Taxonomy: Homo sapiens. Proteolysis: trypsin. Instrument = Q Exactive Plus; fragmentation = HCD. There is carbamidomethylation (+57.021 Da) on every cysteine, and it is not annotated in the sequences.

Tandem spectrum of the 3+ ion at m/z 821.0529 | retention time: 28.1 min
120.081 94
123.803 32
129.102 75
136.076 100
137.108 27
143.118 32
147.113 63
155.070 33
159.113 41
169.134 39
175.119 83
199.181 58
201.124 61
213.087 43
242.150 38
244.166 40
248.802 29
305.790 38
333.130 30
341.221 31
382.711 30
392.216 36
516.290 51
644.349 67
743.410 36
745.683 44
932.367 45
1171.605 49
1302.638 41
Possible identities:
1. SSEFETHNVQMGLEEVQNINR (90%)
Calculated mass: 2460.1340 Da; Matched intensity: 34%; Cleavages seen: 7 of 20; Residues the ladder does not order: S1-N8, V9-Q10, G12-E15, N18-N20
Matched peaks: 120.081 -> imm F, 175.119 -> y1, 516.290 -> y4, 644.349 -> y5, 743.410 -> y6, 932.367 -> b8, 1171.605 -> y10, 1302.638 -> y11